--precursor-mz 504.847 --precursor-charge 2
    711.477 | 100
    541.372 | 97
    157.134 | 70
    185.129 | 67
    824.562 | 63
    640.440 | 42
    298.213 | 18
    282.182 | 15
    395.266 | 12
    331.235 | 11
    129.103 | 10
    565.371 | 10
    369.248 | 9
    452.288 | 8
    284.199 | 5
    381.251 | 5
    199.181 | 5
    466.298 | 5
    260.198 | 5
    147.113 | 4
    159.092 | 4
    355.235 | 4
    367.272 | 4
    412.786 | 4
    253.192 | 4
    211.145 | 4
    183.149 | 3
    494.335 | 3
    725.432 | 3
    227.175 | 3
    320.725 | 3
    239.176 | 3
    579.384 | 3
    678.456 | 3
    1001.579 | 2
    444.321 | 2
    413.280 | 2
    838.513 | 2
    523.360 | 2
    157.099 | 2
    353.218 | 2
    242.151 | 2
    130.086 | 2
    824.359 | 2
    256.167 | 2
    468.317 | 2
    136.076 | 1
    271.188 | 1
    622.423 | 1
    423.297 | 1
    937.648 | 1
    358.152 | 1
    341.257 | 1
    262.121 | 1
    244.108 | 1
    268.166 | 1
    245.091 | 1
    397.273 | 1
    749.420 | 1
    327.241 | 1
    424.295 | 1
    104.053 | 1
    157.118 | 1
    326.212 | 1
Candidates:
1. ALIAVPIALK - 99%
Calculated monoisotopic mass: 1007.6743 Da
Share of listed intensity explained: 89%
Bonds covered: 9 of 9
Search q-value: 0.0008
Observed mass: 1007.679 Da
Cleavage: one end was not made by the enzyme
Order taken from the database: none
Peaks accounted for: y1 = 147.11, y2 = 260.20, y3 = 331.24, y4 = 444.32, y5 = 541.37, y5(2+) = 271.19, y6 = 640.44, y6(2+) = 320.73, y7 = 711.48, y8 = 824.56, y8(2+) = 412.79, y9 = 937.65, b2 = 185.13, b3 = 298.21, b4 = 369.25, b5 = 468.32, b6 = 565.37, b7 = 678.46, y1-H2O = 129.10, y1-NH3 = 130.09, a2 = 157.13, a4 = 341.26, internal-PI-CO = 183.15, internal-LI-CO = 199.18, internal-PI = 211.15, internal-LI = 227.18, internal-AVP = 268.17, internal-PIA = 282.18, internal-IAV = 284.20, internal-IAVP = 381.25, internal-PIAL = 395.27

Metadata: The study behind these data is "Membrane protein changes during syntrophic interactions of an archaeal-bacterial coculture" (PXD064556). The study covers Nitratidesulfovibrio vulgaris str. Hildenborough and Methanococcus maripaludis S2. Sample details: treatment: monoculture; material: whole cells; medium: CCMA medium, anaerobic, 37 °C; time: stationary phase. Protein digestion was performed with trypsin. Instrument: Orbitrap Exploris 480; fragmentation: HCD.